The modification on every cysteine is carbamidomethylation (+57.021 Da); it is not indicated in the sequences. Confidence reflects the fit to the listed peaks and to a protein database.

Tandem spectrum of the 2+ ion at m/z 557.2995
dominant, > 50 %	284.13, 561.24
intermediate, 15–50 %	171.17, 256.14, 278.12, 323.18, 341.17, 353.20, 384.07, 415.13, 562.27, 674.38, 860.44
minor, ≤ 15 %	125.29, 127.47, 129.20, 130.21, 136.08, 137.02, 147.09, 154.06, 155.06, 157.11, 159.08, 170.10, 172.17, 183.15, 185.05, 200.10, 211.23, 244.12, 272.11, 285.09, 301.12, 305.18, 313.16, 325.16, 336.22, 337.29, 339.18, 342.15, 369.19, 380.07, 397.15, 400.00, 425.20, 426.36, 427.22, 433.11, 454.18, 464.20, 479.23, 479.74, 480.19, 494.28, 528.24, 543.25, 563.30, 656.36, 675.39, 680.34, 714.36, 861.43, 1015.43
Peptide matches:
1) VGPWLPWMK [almost certain, 99%]
PTMs: none
Matched intensity: 40%
Bond coverage: 7 of 8
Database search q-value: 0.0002
Measured neutral mass: 1112.584 Da
Stretches of unproven order: V1-G2
Peak annotations: a2 or y1-18 at 129.20, y1 at 147.09, b2 at 157.11, imm(W) at 159.08, y2 at 278.12, y3 at 464.20, y7^2 at 479.23, y4-18 at 543.25, y4 at 561.24, y4 13C at 562.27, y5-18 at 656.36, y5 at 674.38, y5 13C at 675.39, y6 at 860.44, y6 13C at 861.43

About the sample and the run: The sample was taken from Trichodesmium erythraeum IMS101. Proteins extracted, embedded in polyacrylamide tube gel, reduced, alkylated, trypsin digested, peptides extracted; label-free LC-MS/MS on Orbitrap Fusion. Sample details: strain: IMS101. Proteins were subjected to digestion with trypsin. Instrument used: Orbitrap Fusion. Fragment masses are of low resolution, good to about 0.5 m/z.